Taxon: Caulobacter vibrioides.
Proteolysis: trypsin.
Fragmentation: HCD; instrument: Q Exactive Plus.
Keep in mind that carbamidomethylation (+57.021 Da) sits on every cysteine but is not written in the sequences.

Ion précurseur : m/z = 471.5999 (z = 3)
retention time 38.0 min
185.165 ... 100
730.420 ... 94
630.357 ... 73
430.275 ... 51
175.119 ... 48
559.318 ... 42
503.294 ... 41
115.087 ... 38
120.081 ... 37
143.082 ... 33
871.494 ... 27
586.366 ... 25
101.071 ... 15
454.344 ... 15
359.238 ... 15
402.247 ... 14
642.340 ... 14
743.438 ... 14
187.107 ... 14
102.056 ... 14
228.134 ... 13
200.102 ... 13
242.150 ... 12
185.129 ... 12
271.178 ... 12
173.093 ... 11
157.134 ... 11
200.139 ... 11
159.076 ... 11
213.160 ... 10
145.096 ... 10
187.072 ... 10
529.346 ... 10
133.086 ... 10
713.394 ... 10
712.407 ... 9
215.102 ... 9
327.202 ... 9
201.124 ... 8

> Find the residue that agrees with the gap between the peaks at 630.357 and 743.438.
Spacing 113.081 -> leucine or isoleucine (L/I), residue mass 113.084.

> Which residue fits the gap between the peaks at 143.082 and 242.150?
The distance between the peaks is 99.068, which fits the residue mass of valine (V), 99.068.

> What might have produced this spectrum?
AAVTAQGAIAEAALR [confident]

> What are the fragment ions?
101.071 is Imm-Q; 102.056 is Imm-E; 115.087 is a2; 143.082 is b2; 175.119 is y1; 242.150 is b3; 271.178 is y2-NH3; 359.238 is y3; 430.275 is y4; 559.318 is y5; 630.357 is y6; 743.438 is y7; 871.494 is y9
Apparently also in the isolation window: VINLTGLGR (2+, m/z 471.79): 213.160 is b2; 327.202 is b3; 402.247 is y4; 503.294 is y5; 730.420 is y7